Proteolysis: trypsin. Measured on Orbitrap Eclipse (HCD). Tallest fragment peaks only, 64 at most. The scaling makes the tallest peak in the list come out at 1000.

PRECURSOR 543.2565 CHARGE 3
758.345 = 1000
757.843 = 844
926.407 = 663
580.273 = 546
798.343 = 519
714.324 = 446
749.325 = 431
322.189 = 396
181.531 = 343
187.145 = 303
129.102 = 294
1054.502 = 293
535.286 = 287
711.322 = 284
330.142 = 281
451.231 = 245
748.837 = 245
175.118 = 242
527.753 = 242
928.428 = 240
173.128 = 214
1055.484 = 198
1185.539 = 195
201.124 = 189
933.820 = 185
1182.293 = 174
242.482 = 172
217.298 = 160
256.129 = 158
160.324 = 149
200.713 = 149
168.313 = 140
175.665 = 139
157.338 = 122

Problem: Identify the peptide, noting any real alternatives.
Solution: ISNQMKQSMEEFR
Estimated probability: 99%

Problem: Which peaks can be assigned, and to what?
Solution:
758.345,y12++ isotope
757.843,y12++
926.407,y7
580.273,y4
798.343,y6
714.324,y11++
749.325,y12-NH3++
322.189,y2
1054.502,y8
711.322,y5
330.142,int(SNQ)
451.231,y3
748.837,y12-H2O++
175.118,y1
527.753,y8++
173.128,a2
1185.539,y9
201.124,b2

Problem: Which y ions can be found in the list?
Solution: y1, y2, y3, y4, y5, y6, y7, y8, y9, y11 and y12.

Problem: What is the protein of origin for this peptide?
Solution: Integrator complex subunit 7 (INTS7, Q9NVH2), residues 667 to 679.

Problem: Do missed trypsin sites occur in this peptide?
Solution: 1 missed: after K6.